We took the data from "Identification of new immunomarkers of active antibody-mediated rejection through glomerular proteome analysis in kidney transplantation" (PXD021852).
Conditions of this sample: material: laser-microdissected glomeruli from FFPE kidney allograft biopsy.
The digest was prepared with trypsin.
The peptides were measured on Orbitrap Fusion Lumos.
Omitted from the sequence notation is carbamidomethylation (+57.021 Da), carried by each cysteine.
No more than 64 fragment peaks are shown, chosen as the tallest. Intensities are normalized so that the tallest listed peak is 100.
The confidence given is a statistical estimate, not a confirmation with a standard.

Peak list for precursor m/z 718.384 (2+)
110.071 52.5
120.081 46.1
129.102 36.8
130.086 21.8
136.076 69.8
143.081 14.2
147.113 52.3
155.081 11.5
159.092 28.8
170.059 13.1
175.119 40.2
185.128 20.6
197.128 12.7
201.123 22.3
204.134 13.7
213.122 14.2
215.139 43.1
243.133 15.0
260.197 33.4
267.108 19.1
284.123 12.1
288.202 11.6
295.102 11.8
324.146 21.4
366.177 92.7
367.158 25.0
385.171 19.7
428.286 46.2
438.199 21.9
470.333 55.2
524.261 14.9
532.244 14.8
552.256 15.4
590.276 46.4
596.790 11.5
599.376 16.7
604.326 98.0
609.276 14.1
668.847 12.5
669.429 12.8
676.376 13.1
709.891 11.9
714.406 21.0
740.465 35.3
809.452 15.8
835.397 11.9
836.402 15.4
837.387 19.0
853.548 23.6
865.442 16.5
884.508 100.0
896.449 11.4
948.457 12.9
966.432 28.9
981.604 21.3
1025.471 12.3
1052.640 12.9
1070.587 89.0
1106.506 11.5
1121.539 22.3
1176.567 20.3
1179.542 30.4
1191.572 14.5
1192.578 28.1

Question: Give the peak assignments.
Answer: 147.113 y1, 260.197 y2, 470.333 y4, 599.376 y5, 714.406 y6, 884.508 y8, 1070.587 y9, 604.326 y10²⁺, 668.847 y11²⁺, 366.177 b3, 552.256 b4, 609.276 b5, 837.387 b7, 966.432 b8, 532.244 b9²⁺, 1176.567 b10, 129.102 y1-H2O, 130.086 y1-NH3, 201.123 a2, 524.261 a4, 267.108 EH internal, 324.146 HW internal, 110.071 imm H, 159.092 imm W

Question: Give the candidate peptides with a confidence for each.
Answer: {"VEHWGLDEPLLK": "very strong"}

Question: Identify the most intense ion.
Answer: m/z 884.508: y8, the last 8 residues (GLDEPLLK), charge 1+.

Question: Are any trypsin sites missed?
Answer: None were missed.

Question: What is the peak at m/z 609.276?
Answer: The ion b5 accounts for m/z 609.276: the first 5 residues (VEHWG), charge 1+.